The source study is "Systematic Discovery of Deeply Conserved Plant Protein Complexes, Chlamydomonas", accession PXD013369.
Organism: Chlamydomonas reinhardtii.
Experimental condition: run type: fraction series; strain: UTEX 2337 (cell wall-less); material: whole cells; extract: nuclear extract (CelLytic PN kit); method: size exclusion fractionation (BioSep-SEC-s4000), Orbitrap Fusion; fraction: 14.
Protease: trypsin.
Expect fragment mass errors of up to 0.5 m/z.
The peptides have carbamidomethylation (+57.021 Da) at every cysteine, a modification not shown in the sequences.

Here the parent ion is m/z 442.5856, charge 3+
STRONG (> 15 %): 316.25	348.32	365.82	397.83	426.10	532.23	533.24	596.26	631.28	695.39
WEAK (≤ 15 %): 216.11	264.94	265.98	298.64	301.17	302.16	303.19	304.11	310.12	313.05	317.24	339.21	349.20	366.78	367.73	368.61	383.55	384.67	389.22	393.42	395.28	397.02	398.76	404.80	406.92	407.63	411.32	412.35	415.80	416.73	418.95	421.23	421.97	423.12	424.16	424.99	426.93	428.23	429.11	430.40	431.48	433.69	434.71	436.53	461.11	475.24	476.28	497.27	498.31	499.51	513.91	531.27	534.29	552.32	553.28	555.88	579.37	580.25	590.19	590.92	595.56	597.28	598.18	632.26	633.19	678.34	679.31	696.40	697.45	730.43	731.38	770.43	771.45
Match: TNLPAVVVGDNVK, 99%
Modified residues: none
Elemental formula: C58H100N16O19
Calculated monoisotopic mass: 1324.7351 Da
Cleavages seen: 6 of 12
Source protein: Uncharacterized protein (CHLRE_17g734450v5, A8IW44)
Taxon: Chlamydomonas reinhardtii
Precursor neutral mass: 1324.735 Da
Stretches of unproven order: T1-N2, L3-A5, D10-K13
Peaks accounted for:
y4: 475.24
y5: 532.23
y6: 631.28
y6^2+: 316.25
y7: 730.43
y7^2+: 365.82
y11^2+: 555.88
b5: 497.27
b6: 596.26
b6^2+: 298.64
b7: 695.39
b7^2+: 348.32
b8^2+: 397.83
b7-17: 678.34
b4 or b9^2+: 426.10
y4 iso1: 476.28
b5 iso1: 498.31
y5 iso1: 533.24
b6 iso1: 597.28
y6 iso1: 632.26
b7-17 iso1: 679.31
b7 iso1: 696.40
y7 iso1: 731.38